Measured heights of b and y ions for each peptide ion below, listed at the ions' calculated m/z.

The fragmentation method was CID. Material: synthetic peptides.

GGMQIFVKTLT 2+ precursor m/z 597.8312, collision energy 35
233.150 2 y2+
246.091 1 b3+
281.184 1 y5++
334.197 2 y3+
354.718 1 y6++
374.149 3 b4+
411.260 1 y7++
431.236 1 b8++
462.292 26 y4+
475.289 3 y8++
481.760 10 b9++
487.233 12 b5+
538.302 100 b10++
540.810 1 y9++
561.361 9 y5+
569.320 3 y10++
634.302 6 b6+
708.429 21 y6+
733.370 27 b7+
821.513 7 y7+
861.465 8 b8+
949.572 2 y8+
962.513 14 b9+
1075.597 11 b10+

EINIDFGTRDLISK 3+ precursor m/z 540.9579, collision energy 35
234.145 2 y2+
243.134 4 b2+
288.174 1 y5++
347.229 3 y3+
357.177 1 b3+
366.224 2 y6++
416.748 2 y7++
445.259 1 y8++
460.313 69 y4+
470.261 1 b4+
518.793 41 y9++
523.767 13 b9++
575.340 5 y5+
581.280 1 b10++
585.288 3 b5+
632.848 67 y11++
637.822 2 b11++
689.870 100 y12++
694.364 1 b12++
731.441 1 y6+
732.356 1 b6+
737.880 1 b13++
746.412 1 y13++
789.378 1 b7+
832.489 1 y7+
889.510 1 y8+
890.425 1 b8+
1036.579 1 y9+
1161.553 1 b10+

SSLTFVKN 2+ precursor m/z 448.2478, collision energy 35
133.061 19 y1+
175.071 17 b2+
254.150 1 y4++
261.156 44 y2+
288.155 9 b3+
304.674 1 y5++
360.224 33 y3+
361.216 43 y6++
382.221 8 b7++
389.203 36 b4+
404.732 4 y7++
507.293 64 y4+
536.271 14 b5+
608.340 100 y5+
635.340 70 b6+
721.424 57 y6+
763.435 60 b7+
808.456 2 y7+

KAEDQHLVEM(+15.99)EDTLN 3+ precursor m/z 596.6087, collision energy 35
200.139 1 b2+
246.145 1 y2+
329.182 1 b3+
347.193 1 y3+
355.167 1 b6++
444.209 1 b4+
461.243 1 b8++
462.219 1 y4+
525.764 1 b9++
572.267 1 b5+
591.262 1 y5+
599.282 1 b10++
663.803 1 b11++
672.809 1 y11++
709.326 1 b6+
721.317 2 b12++
738.297 1 y6+
771.841 14 b13++
822.410 1 b7+
828.383 100 b14++
830.362 2 y14++
867.340 1 y7+
921.479 1 b8+
966.408 1 y8+
1050.521 1 b9+
1079.493 1 y9+
1326.599 1 b11+
1459.637 1 y12+

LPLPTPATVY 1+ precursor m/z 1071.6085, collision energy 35
324.228 2 b3+
382.197 2 y3+
421.281 1 b4+
453.234 1 y4+
522.329 25 b5+
550.287 74 y5+
619.381 1 b6+
651.335 3 y6+
690.419 15 b7+
748.388 100 y7+
791.466 14 b8+
861.472 26 y8+
890.535 93 b9+
958.524 15 y9+

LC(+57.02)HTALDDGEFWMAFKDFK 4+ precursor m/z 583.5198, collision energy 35
205.108 1 y3++
206.094 1 b3++
252.474 1 y6+++
269.155 4 y4++
274.122 2 b2+
292.136 7 b5++
294.181 58 y2+
296.155 2 y7+++
348.679 7 b6++
358.181 1 y8+++
378.208 3 y6++
406.192 22 b7++
407.204 6 y9+++
409.208 4 y3+
411.181 5 b3+
443.728 3 y7++
450.218 2 y10+++
463.705 21 b8++
469.225 4 y11+++
492.216 9 b9++
507.567 8 y12+++
512.229 7 b4+
536.768 20 y8++
537.303 20 y4+
556.737 19 b10++
583.604 1 y14+++
607.284 4 y15+++
610.302 26 y9++
630.272 11 b11++
641.624 5 b16+++
674.823 26 y10++
679.966 43 b17+++
684.372 10 y5+
696.350 15 b6+
703.334 58 y11++
723.311 7 b12++
739.996 17 y18+++
755.409 9 y6+
760.848 77 y12++
788.832 4 b13++
811.377 12 b7+
818.361 100 y13++
824.350 9 b14++
874.903 37 y14++
886.449 4 y7+
897.884 4 b15++
910.422 3 y15++
926.404 13 b8+
960.945 1 y16++
961.932 1 b16++
983.425 3 b9+
1019.445 2 b17++
1029.475 1 y17++
1072.528 1 y8+
1109.490 1 y18++
1112.468 7 b10+
1219.597 1 y9+
1259.536 2 b11+
1348.639 1 y10+
1445.615 1 b12+
1635.715 1 y13+

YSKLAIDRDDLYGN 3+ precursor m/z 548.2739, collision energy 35
190.082 5 y2+
190.102 5 b3++
251.103 1 b2+
282.163 1 b5++
338.705 1 b6++
353.146 7 y3+
379.198 1 b3+
396.219 1 b7++
426.696 1 y7++
466.230 1 y4+
474.269 2 b8++
484.209 1 y8++
492.282 1 b4+
531.783 1 b9++
540.751 1 y9++
563.319 1 b5+
576.270 1 y10++
581.257 1 y5+
589.296 4 b10++
632.812 1 y11++
645.838 83 b11++
676.403 1 b6+
696.859 1 y12++
727.370 100 b12++
740.376 1 y13++
755.880 45 b13++
791.430 1 b7+
852.385 1 y7+
947.531 1 b8+
967.412 1 y8+
1062.558 1 b9+
1177.585 1 b10+